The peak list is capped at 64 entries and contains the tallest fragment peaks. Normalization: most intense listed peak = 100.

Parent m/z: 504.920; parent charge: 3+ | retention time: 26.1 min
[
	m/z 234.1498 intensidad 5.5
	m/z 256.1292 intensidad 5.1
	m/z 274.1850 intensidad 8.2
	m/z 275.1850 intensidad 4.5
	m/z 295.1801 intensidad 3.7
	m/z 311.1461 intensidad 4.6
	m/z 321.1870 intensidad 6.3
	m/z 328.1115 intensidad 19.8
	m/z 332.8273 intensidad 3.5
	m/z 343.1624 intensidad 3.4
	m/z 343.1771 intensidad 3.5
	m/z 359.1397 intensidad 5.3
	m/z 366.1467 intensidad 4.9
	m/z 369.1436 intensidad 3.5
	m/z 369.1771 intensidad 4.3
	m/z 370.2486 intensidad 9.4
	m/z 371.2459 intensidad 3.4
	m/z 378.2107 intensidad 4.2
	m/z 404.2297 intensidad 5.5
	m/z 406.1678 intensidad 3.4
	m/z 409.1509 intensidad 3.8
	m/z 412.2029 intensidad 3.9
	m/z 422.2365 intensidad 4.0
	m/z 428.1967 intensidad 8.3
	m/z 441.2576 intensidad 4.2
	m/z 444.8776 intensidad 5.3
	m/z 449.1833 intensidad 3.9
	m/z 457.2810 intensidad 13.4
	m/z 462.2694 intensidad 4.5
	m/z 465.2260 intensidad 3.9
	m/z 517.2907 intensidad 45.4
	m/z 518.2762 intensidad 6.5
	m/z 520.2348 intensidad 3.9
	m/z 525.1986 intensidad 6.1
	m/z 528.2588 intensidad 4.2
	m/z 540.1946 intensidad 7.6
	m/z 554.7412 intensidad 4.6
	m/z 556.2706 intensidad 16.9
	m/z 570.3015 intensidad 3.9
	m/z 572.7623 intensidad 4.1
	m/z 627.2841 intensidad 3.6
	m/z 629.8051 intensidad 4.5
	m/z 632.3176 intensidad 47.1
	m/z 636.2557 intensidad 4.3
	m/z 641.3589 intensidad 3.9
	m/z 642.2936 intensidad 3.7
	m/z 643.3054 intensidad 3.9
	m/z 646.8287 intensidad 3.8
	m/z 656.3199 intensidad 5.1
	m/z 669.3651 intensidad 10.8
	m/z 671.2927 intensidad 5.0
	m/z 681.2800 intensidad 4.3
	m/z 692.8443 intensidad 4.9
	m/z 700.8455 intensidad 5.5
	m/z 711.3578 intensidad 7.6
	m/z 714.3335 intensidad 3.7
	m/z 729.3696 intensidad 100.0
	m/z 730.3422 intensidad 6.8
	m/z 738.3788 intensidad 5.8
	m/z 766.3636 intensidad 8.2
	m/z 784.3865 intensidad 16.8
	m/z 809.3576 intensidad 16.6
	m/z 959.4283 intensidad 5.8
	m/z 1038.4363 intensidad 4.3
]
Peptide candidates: {"LKQSPDDPDGWVR": 0.99}
Theoretical neutral mass: 1511.7369 Da | Share of listed intensity explained: 53% | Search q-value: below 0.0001 | Taxon: Caulobacter vibrioides | Residues whose order the peaks leave open: L1-Q3, G10-W11, V12-R13
Marked peaks:
ion	m/z
y2	274.1850
internal GWV	343.1771
internal DGW	359.1397
b3	370.2486
b4	457.2810
y4	517.2907
y9-NH3++	520.2348
internal PDDPD	540.1946
y11-H2O++	627.2841
y5	632.3176
b6	669.3651
y6-H2O	711.3578
y6	729.3696
b7-H2O	766.3636
b7	784.3865
y8	959.4283

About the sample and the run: The sample comes from Caulobacter vibrioides NA1000. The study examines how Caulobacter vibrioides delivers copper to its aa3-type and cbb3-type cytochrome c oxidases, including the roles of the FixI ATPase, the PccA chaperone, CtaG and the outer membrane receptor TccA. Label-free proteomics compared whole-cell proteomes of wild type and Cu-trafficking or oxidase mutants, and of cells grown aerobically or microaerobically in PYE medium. Protein digestion was performed with trypsin. The peptides were measured on timsTOF Pro.